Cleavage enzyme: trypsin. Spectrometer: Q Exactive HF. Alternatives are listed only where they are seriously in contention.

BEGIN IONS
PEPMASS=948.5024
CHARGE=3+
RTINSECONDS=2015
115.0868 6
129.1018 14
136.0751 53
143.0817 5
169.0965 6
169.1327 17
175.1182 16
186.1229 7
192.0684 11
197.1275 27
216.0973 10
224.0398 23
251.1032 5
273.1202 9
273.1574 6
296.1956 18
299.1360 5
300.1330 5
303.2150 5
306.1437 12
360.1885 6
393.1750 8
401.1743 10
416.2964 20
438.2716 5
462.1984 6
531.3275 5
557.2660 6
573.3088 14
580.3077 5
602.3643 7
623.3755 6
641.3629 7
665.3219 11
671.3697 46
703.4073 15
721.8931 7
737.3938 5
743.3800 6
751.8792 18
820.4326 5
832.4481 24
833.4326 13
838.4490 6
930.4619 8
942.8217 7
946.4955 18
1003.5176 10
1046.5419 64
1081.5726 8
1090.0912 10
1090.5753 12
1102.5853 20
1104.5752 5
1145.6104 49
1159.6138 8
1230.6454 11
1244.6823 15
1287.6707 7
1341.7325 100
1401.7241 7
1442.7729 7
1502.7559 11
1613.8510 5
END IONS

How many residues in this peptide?
Number of residues: 29.

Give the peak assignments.
175.1182: y(1); 303.2150: y(2); 416.2964: y(3); 531.3275: y(4); 602.3643: y(5); 703.4073: y(6); 832.4481: y(7); 1046.5419: y(9); 1145.6104: y(10); 573.3088: y(10)++; 1244.6823: y(11); 1341.7325: y(12); 671.3697: y(12)++; 1442.7729: y(13); 721.8931: y(13)++; 1613.8510: y(15); 1090.0912: y(22)++; 143.0817: b(2); 306.1437: b(3); 393.1750: b(4); 665.3219: b(7); 946.4955: b(10); 1003.5176: b(11); 1102.5853: b(12); 1159.6138: b(13); 580.3077: b(13)++; 1230.6454: b(14); 1287.6707: b(15); 1502.7559: b(17); 751.8792: b(17)++; 1081.5726: y(22)-NH3++; 462.1984: b(5)-H2O; 115.0868: a(2); 942.8217: prec-NH3+++; 169.0965: int(PA); 169.1327: int(PV-CO); 186.1229: int(GK); 197.1275: int(PV); 216.0973: int(NT); 251.1032: int(YS); 273.1202: int(GNT); 296.1956: int(PVV); 360.1885: int(SSGK); 438.2716: int(PAIGV); 136.0751: imm. Y

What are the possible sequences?
AAYSSGKPAIGVGAGNTPVVVDETADIKR
Confidence: 0.99

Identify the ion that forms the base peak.
The ion y(12) gives the peak at m/z 1341.7325; it corresponds to the last 12 residues (PVVVDETADIKR), charge 1+.

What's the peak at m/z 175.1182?
m/z 175.1182 is assigned as y(1), that is, the last residue (R), charge 1+.

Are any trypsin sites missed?
Missed cleavage count: 1; located after K28.